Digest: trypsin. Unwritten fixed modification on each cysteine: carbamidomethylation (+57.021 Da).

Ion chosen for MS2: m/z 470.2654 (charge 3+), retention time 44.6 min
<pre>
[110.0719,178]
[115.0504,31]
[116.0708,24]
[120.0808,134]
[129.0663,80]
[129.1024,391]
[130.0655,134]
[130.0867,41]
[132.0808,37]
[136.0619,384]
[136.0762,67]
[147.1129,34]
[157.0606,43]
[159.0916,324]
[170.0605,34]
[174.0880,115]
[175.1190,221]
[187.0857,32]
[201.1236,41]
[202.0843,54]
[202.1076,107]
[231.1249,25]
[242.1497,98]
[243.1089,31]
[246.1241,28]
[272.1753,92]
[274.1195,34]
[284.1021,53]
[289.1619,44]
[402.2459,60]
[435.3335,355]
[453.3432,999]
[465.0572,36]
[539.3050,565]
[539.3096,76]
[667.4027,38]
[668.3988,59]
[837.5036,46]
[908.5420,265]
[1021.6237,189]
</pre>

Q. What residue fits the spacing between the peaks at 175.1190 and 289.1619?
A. Taking the difference yields 114.0429, in agreement with asparagine (N), residue mass 114.0429.

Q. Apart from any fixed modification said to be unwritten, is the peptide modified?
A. No.

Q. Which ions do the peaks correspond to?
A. y1 at 175.12; y2 at 289.16; y3 at 402.25; y4 at 539.31; y5 at 667.40; y7 at 837.50; y8 at 908.54; y9 at 1021.62; b2 at 202.08; a2 at 174.09; int LAG at 242.15; imm. H at 110.07; imm. W at 159.09

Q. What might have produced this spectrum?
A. NSWLAGLKHLNR
Est. probability: 99%
Runners-up: n/a

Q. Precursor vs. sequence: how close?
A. The m/z should be 470.2651 in theory, so the error is +0.6 ppm.

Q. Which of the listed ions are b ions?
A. b2.